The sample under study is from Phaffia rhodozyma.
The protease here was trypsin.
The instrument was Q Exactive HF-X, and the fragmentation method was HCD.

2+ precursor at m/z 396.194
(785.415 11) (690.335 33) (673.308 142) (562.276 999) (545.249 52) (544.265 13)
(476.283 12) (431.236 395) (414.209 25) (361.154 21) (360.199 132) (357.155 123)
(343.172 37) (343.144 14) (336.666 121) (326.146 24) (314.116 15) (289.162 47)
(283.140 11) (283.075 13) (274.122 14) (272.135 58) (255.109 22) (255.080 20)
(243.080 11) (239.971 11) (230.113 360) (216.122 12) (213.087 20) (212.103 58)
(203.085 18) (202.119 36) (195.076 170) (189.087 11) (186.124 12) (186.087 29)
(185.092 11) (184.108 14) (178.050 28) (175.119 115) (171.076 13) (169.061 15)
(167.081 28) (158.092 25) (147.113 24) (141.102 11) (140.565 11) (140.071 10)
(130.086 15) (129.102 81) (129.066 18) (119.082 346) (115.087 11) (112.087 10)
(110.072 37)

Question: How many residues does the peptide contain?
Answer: 7 amino acid residues.

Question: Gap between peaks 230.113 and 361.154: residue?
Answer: The spacing comes out at 131.041. That corresponds to methionine (M), residue mass 131.040.

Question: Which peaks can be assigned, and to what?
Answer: 175.119 = y_1+, 289.162 = y_2+, 360.199 = y_3+, 431.236 = y_4+, 216.122 = y_4++, 562.276 = y_5+, 690.335 = y_6+, 230.113 = b_2+, 361.154 = b_3+, 158.092 = y_1-NH3+, 272.135 = y_2-NH3+, 343.172 = y_3-NH3+, 414.209 = y_4-NH3+, 545.249 = y_5-NH3+, 673.308 = y_6-NH3+, 212.103 = b_2-H2O+, 213.087 = b_2-NH3+, 343.144 = b_3-H2O+, 202.119 = a_2+, 186.087 = int(AN), 203.085 = int(MA), 274.122 = int(MAA), 112.087 = imm. R-NH3

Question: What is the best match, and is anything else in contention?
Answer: TQMAANR [very high, 99%]

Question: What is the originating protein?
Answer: Mitochondrial carrier (A0A0F7SJV1), residues 41 to 47.

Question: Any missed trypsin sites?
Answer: Count: 0.

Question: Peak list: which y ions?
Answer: y1, y2, y3, y4, y5 and y6.

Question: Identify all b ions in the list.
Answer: b2 and b3.